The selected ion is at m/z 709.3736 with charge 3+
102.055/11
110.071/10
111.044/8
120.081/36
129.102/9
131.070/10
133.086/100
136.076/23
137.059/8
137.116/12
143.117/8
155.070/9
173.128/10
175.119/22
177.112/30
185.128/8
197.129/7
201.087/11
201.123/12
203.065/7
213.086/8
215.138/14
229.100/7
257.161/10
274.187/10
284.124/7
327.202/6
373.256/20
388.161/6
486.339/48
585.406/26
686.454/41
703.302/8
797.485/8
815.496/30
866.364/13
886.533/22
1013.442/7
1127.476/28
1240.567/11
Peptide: SDLYSHYFGGLAETVLVVR
Confidence: near certain, 99%
Close rivals: none in contention
Elemental formula: C98H148N24O29; Monoisotopic mass: 2125.0844 Da; Explained intensity: 64%; Bond coverage: 13 of 18; From protein: Amine oxidase [copper-containing] 3 (AOC3, Q16853); Taxon: Homo sapiens; Stretches of unproven order: S1-D2, L3-H6
Labelled peaks:
y4: 486.339
y6: 686.454
imm F: 120.081
y7: 815.496
b10: 1127.476
y5: 585.406
imm Y: 136.076
y1: 175.119
y8: 886.533
y3: 373.256
b7: 866.364
int. TV: 201.123
imm E: 102.055
int. AE: 201.087
b11: 1240.567
imm H: 110.071
y2: 274.187
int. TV-CO: 173.128
y2-NH3: 257.161
int. LA: 185.128
b6: 703.302
y7-H2O: 797.485
b2: 203.065
b8: 1013.442
int. YSH: 388.161

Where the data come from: The analysed material came from Homo sapiens. Recorded for this sample: material: breast tumour tissue (FFPE) spiked with super-SILAC mix. Fragmented using HCD.